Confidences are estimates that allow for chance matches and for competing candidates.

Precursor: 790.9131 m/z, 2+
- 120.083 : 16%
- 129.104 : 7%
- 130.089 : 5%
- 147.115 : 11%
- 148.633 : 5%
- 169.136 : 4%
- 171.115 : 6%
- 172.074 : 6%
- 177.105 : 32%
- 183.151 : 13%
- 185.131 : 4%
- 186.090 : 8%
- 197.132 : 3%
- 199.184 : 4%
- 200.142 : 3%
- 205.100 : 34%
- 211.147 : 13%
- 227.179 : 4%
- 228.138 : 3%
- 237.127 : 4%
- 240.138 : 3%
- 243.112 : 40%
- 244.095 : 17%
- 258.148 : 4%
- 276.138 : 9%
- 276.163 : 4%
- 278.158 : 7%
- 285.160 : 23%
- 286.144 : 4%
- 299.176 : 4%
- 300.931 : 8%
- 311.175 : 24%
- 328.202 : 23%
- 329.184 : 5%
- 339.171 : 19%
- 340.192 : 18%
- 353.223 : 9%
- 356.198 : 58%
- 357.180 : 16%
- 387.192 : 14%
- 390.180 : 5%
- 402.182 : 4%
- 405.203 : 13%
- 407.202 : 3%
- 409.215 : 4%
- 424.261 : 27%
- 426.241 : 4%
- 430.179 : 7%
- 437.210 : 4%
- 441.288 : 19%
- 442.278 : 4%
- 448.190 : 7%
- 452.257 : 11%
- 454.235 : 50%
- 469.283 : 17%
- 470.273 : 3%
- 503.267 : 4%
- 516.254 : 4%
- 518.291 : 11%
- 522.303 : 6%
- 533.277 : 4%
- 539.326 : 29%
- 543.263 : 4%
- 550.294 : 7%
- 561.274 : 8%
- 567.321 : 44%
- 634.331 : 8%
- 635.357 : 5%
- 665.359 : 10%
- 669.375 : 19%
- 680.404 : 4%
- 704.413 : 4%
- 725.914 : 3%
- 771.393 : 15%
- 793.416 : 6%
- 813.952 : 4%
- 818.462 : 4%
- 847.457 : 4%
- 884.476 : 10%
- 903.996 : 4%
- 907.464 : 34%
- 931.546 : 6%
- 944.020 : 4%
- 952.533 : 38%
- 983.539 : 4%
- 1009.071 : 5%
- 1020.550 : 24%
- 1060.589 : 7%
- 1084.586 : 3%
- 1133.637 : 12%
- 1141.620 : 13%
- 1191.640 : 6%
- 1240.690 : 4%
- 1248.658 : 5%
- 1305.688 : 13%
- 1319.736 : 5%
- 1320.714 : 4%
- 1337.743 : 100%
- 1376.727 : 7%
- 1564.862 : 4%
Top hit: GFAGDLINQFIEEK
Estimated confidence: confident
Molecular formula: C72H109N17O23 | Precursor error: +14.8 ppm | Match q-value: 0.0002 | Protein match: Regulatory protein RecX (recX, A0A7Z8D0J6)
Ions assigned:
imm. F	120.083
y1-H2O	129.104
y1-NH3	130.089
y1	147.115
a2	177.105
b2	205.100
int. AGD	244.095
y2-H2O	258.148
b3	276.138
int. GDL	286.144
int. INQ	356.198
int. AGDL	357.180
y3-H2O	387.192
int. NQF	390.180
y3	405.203
b5-H2O	430.179
b5	448.190
y7++	454.235
int. LINQ	469.283
int. INQF	503.267
y4	518.291
a6	533.277
b6-H2O	543.263
b6	561.274
y9++	567.321
y5	665.359
y6	793.416
y7	907.464
y8	1020.550
y9	1133.637
y10	1248.658
y11	1305.688
y12	1376.727

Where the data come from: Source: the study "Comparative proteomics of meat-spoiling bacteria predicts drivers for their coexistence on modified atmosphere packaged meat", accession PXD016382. Recorded for this sample: material: bacterial cells; medium: meat simulation medium; time: exponential growth phase. Peptides were produced with trypsin as the protease. Data were collected with HCD fragmentation on Q Exactive HF-X.